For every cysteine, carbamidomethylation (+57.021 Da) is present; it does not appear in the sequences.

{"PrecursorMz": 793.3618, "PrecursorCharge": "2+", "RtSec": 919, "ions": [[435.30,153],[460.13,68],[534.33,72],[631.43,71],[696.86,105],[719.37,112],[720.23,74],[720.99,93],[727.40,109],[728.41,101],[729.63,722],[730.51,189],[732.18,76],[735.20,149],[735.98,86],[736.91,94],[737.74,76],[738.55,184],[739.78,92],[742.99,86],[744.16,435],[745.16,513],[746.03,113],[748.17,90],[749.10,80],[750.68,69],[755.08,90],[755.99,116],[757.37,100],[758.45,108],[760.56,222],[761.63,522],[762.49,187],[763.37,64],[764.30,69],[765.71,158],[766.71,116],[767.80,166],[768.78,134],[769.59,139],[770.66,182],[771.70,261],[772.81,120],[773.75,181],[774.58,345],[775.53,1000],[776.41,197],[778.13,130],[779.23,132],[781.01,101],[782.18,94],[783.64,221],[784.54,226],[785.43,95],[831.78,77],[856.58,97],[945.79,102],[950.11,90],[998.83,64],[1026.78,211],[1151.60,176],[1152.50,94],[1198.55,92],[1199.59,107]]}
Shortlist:
  GAPCSDAAGHQVPYR (confidence 0.90)
Modified residues: only the fixed ones; Formula: C66H100N22O22S; Calculated mass: 1584.7103 Da; Error: -0.8 ppm; Matched intensity: 16%; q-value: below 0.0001; Source protein: Di-N-acetylchitobiase (Ctbs, Q01460); Residues whose order the peaks leave open: G1-A2, P3-D6, G9-Q11, P13-R15
Peak annotations: 435.30 = y(3) | 534.33 = y(4) | 631.43 = a(7) | 729.63 = y(13)++ | 784.54 = precursor-H2O++ | 856.58 = y(7) | 998.83 = y(9) | 1151.60 = b(12) | 1152.50 = b(12) 13C

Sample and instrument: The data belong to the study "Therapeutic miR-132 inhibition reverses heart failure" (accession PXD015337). Origin (species): Rattus norvegicus. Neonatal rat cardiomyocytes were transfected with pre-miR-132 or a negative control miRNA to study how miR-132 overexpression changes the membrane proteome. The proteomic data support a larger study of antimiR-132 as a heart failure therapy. Sample conditions: material: neonatal rat cardiomyocytes, membrane protein fraction. Digestion enzyme: trypsin. The measurements were made on Orbitrap Fusion Lumos. Fragment masses are of low resolution, good to about 0.5 m/z.